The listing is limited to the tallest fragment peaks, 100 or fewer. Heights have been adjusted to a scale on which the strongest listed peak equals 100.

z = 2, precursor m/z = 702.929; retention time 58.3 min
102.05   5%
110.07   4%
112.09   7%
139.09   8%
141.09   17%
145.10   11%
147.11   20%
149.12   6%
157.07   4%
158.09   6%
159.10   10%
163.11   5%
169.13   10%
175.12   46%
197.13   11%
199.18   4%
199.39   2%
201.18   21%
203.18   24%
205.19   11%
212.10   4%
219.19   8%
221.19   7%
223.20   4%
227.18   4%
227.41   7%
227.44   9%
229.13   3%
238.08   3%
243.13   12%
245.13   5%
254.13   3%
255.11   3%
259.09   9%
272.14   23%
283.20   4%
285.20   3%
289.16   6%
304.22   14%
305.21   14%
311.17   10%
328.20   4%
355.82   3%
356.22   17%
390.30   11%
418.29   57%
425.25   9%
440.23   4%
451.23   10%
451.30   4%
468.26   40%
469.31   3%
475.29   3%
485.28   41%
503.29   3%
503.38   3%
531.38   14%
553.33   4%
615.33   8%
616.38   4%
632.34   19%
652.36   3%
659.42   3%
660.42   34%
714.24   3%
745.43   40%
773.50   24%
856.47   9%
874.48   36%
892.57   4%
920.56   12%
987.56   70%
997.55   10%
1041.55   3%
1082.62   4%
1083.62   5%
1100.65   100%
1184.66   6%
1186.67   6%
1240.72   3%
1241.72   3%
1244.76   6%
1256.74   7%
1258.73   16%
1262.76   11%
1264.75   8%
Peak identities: 175.12 = y(1) | 289.16 = y(2) | 485.28 = y(4) | 632.34 = y(5) | 745.43 = y(6) | 874.48 = y(7) | 987.56 = y(8) | 418.29 = b(1) | 531.38 = b(2) | 660.42 = b(3) | 773.50 = b(4) | 920.56 = b(5) | 158.09 = y(1)-17 | 272.14 = y(2)-17 | 468.26 = y(4)-17 | 615.33 = y(5)-17 | 856.47 = y(7)-18 | 390.30 = a(1) | 503.38 = a(2) | 169.13 = internal PV-28 | 197.13 = internal PV | 243.13 = internal LE | 245.13 = internal FP | 356.22 = internal LEL | 102.05 = immonium E | 112.09 = immonium R-17
Ranking:
* [iTRAQ8plex]-LLELFPVNR (0.99)
Modified residues: an iTRAQ 8-plex tag on the N-terminus
Calculated monoisotopic mass: 1403.8443 Da
Intensity explained: 53%
Bonds covered: 7 of 8
Precursor neutral mass: 1403.843 Da
Order taken from the database: P6-V7

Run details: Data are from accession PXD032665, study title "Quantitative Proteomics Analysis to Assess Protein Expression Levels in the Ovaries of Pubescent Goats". The specimen is from Capra hircus. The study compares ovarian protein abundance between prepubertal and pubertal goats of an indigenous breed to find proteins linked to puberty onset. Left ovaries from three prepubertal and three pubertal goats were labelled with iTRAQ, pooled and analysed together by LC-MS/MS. Sample details: strain: Anhui white goat; material: ovary; itraq mix: prepubertal and pubertal ovaries. Proteins were proteolysed with trypsin. The instrument used was Q Exactive HF.